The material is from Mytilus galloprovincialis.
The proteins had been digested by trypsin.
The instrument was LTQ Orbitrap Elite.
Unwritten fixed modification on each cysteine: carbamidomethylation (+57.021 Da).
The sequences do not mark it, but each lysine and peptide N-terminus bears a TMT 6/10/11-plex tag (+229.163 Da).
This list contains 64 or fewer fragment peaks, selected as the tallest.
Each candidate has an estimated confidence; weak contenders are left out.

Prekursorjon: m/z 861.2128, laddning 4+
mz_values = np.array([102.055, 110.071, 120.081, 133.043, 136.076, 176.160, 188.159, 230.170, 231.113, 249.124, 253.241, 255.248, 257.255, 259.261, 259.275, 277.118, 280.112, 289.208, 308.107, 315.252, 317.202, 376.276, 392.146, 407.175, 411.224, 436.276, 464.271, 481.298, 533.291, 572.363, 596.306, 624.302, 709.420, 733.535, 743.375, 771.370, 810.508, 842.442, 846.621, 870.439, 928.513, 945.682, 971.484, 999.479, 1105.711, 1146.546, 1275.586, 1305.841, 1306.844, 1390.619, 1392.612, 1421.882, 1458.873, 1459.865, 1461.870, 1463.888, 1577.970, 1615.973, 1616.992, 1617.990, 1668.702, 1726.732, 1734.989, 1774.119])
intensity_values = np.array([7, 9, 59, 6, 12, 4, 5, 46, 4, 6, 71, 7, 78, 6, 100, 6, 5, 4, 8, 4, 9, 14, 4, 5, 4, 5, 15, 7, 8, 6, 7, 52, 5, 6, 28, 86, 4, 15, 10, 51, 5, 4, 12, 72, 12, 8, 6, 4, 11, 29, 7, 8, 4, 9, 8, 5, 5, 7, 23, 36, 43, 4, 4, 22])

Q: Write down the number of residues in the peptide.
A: 20 residues long.

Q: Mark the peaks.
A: 102.055 = imm E | 120.081 = imm F | 133.043 = imm C(cam) | 136.076 = imm Y | 230.170 = cleaved tag | 249.124 = int EF-CO | 277.118 = int EF | 280.112 = int FC-CO | 289.208 = a1 | 308.107 = int FC | 317.202 = b1 | 376.276 = y1 | 392.146 = int FED | 407.175 = int CFV | 436.276 = a2 | 464.271 = b2 | 572.363 = int VDK | 596.306 = a3 | 624.302 = b3 | 733.535 = y2 | 743.375 = a4 | 771.370 = b4 | 842.442 = a5 | 846.621 = y3 | 870.439 = b5 | 928.513 = int PVDKCV | 945.682 = y4 | 971.484 = a6 | 999.479 = b6 | 1105.711 = y5 | 1146.546 = b7 | 1275.586 = b8 | 1390.619 = b9 | 1668.702 = b11 | 1774.119 = y9

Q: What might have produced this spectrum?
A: {"SFCFVEFEDYDPVDKCVLKK": 0.99}

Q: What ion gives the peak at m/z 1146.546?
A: m/z: 1146.546 | Ion: b7 | Description: the first 7 residues (SFCFVEF), charge 1+

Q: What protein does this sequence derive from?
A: Heterogeneous nuclear ribonucleoprotein A1/A3 (MGAL_10B015944, A0A8B6D225), residues 171 to 190.

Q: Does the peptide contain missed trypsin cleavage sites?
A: Missed cleavage count: 2; located after K15 and K19.